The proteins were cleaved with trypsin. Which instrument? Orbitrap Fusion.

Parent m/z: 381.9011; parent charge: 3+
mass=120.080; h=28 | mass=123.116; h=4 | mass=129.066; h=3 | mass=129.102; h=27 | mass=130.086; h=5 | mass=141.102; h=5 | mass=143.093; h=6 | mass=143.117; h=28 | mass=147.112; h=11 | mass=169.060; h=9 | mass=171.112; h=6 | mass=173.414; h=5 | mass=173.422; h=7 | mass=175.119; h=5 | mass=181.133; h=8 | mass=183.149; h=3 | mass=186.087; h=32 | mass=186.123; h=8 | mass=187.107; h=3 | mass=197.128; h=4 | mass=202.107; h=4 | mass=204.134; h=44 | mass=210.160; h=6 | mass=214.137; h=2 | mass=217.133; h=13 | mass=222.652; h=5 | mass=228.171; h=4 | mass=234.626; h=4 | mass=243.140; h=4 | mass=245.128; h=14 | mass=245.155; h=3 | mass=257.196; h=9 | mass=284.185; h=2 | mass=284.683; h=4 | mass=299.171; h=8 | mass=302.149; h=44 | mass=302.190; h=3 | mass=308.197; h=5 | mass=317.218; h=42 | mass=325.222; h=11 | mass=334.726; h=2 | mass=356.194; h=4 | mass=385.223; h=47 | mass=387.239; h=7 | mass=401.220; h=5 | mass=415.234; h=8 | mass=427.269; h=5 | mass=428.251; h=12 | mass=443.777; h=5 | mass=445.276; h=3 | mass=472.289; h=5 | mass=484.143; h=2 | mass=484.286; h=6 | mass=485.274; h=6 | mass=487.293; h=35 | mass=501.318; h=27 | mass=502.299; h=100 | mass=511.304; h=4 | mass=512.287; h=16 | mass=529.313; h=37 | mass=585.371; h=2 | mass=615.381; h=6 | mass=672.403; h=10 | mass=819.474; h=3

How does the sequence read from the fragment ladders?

The 3+ precursor at m/z 381.9011 corresponds to a neutral mass of 1142.681 Da.

y fragments, read from the C-terminus, starting with one water and one proton (19.018):
y1 147.112: +128.094 = K
y2 204.134: +57.022 = G
y3 317.218: +113.084 = L/I
y4 445.276: +128.058 = Q
y5 502.299: +57.023 = G
y6 615.381: +113.082 = L/I
y7 672.403: +57.022 = G
y8 819.474: +147.071 = F
End of the y ladder to MH+: 324.21 = a gap that this step does not resolve

Series: b; read from: N-terminus; start: a proton (1.007):
b2 228.171: +227.164 = possibly K + V (order not shown)
b3 325.222: +97.051 = P
b4 472.289: +147.067 = F
b5 529.313: +57.024 = G

Sequence with mass gaps: (227.164 Da)PFGLGQLGK. L is written for L/I.

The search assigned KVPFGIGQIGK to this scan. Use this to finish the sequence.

227.164 Da is KV, whose residues add up to 227.163.
Calculated mass 1142.681 Da; observed 1142.681 Da.

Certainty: very high, 99%
Annotation: 120.080 imm(F), 129.102 y1-H2O, 130.086 y1-NH3, 143.117 internal GI-CO, 147.112 y1, 171.112 internal GI, 186.087 internal GQ, 186.123 y2-H2O, 187.107 y2-NH3, 197.128 internal VP, 204.134 y2, 210.160 b2-H2O, 217.133 internal PF-CO, 228.171 b2, 243.140 y5-NH3^2+, 245.128 internal PF, 299.171 internal IGQ, 302.149 internal PFG, 308.197 y6^2+, 317.218 y3, 325.222 b3, 356.194 internal GIGQ, 401.220 internal VPFG, 415.234 internal PFGI, 427.269 y4-H2O, 428.251 y4-NH3, 445.276 y4, 472.289 b4, 485.274 y5-NH3, 501.318 a5, 502.299 y5, 511.304 b5-H2O, 512.287 b5-NH3, 529.313 b5, 615.381 y6, 672.403 y7, 819.474 y8